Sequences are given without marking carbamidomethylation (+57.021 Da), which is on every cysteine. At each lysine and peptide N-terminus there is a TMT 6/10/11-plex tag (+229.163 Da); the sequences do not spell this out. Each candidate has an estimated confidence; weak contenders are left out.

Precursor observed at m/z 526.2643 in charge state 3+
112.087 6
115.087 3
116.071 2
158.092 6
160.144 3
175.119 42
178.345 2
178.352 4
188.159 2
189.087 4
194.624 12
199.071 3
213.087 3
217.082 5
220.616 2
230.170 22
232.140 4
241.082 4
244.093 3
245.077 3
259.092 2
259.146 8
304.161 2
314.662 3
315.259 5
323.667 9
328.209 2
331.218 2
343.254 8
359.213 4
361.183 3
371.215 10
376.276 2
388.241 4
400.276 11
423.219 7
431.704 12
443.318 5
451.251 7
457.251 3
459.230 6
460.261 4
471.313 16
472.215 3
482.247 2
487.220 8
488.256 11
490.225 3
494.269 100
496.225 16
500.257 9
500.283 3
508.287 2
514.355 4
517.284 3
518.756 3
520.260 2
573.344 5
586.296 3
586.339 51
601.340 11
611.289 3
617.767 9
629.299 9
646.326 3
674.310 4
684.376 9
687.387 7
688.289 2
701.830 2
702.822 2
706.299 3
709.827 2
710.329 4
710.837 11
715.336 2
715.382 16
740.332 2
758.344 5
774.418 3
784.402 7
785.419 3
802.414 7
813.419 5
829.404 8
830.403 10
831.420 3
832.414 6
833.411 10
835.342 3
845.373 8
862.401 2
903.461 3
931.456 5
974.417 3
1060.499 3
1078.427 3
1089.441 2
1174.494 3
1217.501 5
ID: LGADESEEEGRR
Reliability: firm, 99%
Formula: C60[13C]4H106N19[15N]O26
Calculated mass: 1575.7692 Da
Mass error: +1.2 ppm
Intensity explained: 56%
Taxon: Homo sapiens
Residues whose order the peaks leave open: none
Interpreted peaks: y1 175.12 | y2 331.22 | y3 388.24 | y3^2 194.62 | y4 517.28 | y4^2 259.15 | y5 646.33 | y5^2 323.67 | y7 862.40 | y7^2 431.70 | y8^2 496.23 | y11^2 617.77 | b1 343.25 | b2 400.28 | b3 471.31 | b4 586.34 | b5 715.38 | b6 802.41 | b7 931.46 | b8 1060.50 | b11^2 701.83 | y1-NH3 158.09 | y3-NH3 371.22 | y4-NH3 500.26 | y5-NH3 629.30 | y5-H2O^2 314.66 | y6-NH3 758.34 | y7-NH3 845.37 | y8-NH3 974.42 | y8-H2O^2 487.22 | y9-NH3 1089.44 | y11-NH3 1217.50 | b6-H2O 784.40 | a1 315.26 | a3 443.32 | a5 687.39 | a6 774.42 | a7 903.46 | p-H2O^3 520.26 | internal-ES-CO 189.09 | internal-ES-H2O 199.07 | internal-ES 217.08 | internal-EE-H2O 241.08 | internal-GAD 244.09 | internal-DE 245.08 | internal-EE 259.09 | internal-EEGR 472.22 | immonium R-NH3 112.09 | whole tag 230.17

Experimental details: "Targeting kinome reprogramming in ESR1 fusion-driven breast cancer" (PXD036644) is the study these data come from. Organisms in this study: Homo sapiens and Mus musculus. Sample details: material: patient-derived xenograft tumor; clinical group: ER-positive breast cancer; fraction: 05. For digestion, trypsin was used. Data were collected with HCD fragmentation on LTQ Orbitrap.